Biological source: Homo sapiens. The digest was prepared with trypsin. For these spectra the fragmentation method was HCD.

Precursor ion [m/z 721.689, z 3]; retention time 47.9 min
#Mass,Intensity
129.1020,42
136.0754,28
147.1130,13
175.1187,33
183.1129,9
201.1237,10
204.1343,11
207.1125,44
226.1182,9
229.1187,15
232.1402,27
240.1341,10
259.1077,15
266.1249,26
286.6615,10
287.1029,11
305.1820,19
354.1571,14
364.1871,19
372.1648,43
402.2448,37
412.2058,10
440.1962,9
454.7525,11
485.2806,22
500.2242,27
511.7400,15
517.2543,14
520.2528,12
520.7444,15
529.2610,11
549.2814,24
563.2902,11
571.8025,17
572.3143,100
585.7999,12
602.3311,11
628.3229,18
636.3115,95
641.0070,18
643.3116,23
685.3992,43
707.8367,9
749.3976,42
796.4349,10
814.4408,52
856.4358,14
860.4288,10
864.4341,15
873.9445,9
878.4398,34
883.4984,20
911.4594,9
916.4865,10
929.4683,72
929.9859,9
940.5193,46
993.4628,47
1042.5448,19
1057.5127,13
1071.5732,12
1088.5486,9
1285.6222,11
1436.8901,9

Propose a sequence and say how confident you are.
1. AYHQKIDSNLDELSM[Oxidation]GLGR - 99%

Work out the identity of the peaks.
y6-CH4SO 572.3143, y6 636.3115, y9-CH4SO 929.4683, y8-CH4SO 814.4408, y9 993.4628, a2 207.1125, b3 372.1648, y7-CH4SO 685.3992, y7 749.3976, y4 402.2448, y8 878.4398, y1 175.1187, imm. Y 136.0754, y2 232.1402, b4 500.2242, int. HQ 266.1249, y5 549.2814, b11 2+ 643.3116, y5-CH4SO 485.2806, b5 628.3229, int. ID 229.1187, b9-NH3 2+ 520.7444, b7 856.4358, b3-H2O 354.1571, b9 1057.5127, b10 2+ 585.7999, b9-H2O 2+ 520.2528, b11 1285.6222, b9 2+ 529.2610, y8-H2O 860.4288, int. LS 201.1237, y10-H2O 1088.5486, int. LS-H2O 183.1129, b12 2+ 707.8367

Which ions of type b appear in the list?
b3, b4, b5, b7, b9, b10, b11 and b12.

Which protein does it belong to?
Synaptosomal-associated protein 29 (SNAP29, O95721), residues 197 to 215.